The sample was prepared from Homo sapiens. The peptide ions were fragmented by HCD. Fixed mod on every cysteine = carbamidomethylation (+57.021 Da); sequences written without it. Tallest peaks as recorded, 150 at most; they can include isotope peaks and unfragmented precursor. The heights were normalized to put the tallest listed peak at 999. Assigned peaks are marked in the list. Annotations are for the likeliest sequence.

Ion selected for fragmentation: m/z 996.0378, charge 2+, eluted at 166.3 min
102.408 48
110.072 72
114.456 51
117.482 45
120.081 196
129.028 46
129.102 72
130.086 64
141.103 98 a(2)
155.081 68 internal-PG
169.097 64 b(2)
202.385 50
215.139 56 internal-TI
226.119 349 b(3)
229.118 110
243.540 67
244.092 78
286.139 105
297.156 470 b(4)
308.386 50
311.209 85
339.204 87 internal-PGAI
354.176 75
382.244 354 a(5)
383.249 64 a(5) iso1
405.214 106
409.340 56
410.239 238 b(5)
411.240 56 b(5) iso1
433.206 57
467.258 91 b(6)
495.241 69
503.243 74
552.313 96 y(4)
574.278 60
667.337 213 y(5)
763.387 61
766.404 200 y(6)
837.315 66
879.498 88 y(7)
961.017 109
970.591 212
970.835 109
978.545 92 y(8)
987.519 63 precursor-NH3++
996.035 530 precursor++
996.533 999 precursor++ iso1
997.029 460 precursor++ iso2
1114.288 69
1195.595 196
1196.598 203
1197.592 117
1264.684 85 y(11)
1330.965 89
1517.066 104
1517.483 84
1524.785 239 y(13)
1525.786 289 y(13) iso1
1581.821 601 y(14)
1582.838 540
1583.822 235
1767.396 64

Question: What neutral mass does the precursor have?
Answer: 1990.061 Da. Working: subtract the proton mass 1.00728 from the m/z, then multiply by 2.

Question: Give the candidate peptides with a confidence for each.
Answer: APGAIGPYSQAVLVDRTIY
P(correct): 99%
Could also be: none close

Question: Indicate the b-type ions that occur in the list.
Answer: b2, b3, b4, b5 and b6.

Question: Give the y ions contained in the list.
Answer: y4, y5, y6, y7, y8, y11, y13 and y14.